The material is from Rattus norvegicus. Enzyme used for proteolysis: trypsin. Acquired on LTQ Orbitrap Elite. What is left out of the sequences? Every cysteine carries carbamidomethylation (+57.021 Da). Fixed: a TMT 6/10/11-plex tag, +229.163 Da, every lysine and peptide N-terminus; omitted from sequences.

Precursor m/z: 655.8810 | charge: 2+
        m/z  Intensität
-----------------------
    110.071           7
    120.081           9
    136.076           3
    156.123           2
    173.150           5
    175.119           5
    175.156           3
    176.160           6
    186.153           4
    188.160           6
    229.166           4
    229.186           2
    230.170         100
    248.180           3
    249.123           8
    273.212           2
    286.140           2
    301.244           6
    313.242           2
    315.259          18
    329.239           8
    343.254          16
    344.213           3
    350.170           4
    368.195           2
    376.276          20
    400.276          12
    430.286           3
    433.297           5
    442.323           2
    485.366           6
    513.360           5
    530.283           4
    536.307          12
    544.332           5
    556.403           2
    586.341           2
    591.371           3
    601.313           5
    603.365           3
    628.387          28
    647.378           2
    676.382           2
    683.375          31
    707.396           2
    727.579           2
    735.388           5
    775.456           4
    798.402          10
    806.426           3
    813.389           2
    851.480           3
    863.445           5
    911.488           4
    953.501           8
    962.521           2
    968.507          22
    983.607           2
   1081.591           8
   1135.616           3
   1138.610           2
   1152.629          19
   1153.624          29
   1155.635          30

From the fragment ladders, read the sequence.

Converting the precursor at m/z 655.8810 (2+) to neutral mass gives 1309.747 Da.

y series, read from the C-terminus, beginning at water plus a proton (19.018):
y1 376.276: +357.258 = K(+229.16)
y2 536.307: +160.031 = C(+57.02)
y3 683.375: +147.068 = F
y4 798.402: +115.027 = D
y5 911.488: +113.086 = L/I
y6 968.507: +57.019 = G
Gap from the last y ion to MH+: 342.25 = L/I with the terminal +229.16

Starting from a proton (1.007), the b series reads from the N-terminus:
b1 343.254: +342.247 = L/I with the terminal +229.16
b2 400.276: +57.022 = G
b3 513.360: +113.084 = L/I
b4 628.387: +115.027 = D
b5 775.456: +147.069 = F
The whole peptide (MH+ - H2O) lies 517.29 above the last b ion, matching a mass that would fit C(+57.02) + K(+229.16)

The matching peptide is IGLDFCK; 1309.747 Da is its calculated mass. The steps do not tell L from I, so the letters chosen there are not shown by the ladders.

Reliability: almost certain, 99%
Annotation:
imm F: 120.081
tag ion: 230.170
internal-GLD: 286.140
a1: 315.259
b1: 343.254
y1: 376.276
b2: 400.276
a3: 485.366
b3: 513.360
y2: 536.307
b4: 628.387
y3: 683.375
b5: 775.456
y4: 798.402
y5: 911.488
y6: 968.507